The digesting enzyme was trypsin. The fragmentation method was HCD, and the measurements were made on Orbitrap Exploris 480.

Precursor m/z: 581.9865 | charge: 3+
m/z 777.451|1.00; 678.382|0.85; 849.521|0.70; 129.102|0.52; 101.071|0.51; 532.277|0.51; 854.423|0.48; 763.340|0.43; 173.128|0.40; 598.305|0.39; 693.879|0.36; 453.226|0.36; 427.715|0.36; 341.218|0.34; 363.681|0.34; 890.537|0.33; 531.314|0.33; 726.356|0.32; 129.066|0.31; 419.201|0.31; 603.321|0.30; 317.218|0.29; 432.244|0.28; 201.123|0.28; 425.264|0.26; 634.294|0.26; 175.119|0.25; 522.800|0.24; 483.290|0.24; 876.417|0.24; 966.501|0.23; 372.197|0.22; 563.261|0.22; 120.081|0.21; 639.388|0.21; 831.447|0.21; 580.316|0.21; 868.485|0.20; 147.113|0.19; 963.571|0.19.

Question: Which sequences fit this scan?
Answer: GAQRGQQQIVFVDGLK
Confidence in the match: secure, 99%

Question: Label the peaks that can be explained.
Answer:
a2 101.071
immonium F 120.081
b2 129.066
y1-H2O 129.102
y1 147.113
y3 317.218
int. QIV 341.218
b7(2+) 363.681
b8-NH3(2+) 419.201
b8(2+) 427.715
y4 432.244
b5-NH3 453.226
y5 531.314
b6 598.305
y6 678.382
b7 726.356
y7 777.451
b8 854.423
y8 890.537

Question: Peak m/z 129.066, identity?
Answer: mz=129.066; ion=b2; description=the first 2 residues (GA), charge 1+

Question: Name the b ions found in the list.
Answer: b2, b6, b7 and b8.

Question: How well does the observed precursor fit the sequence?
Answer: The mass error is -2.9 ppm, as the calculated m/z is 581.9882.

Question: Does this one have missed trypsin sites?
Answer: It contains 1, located after R4.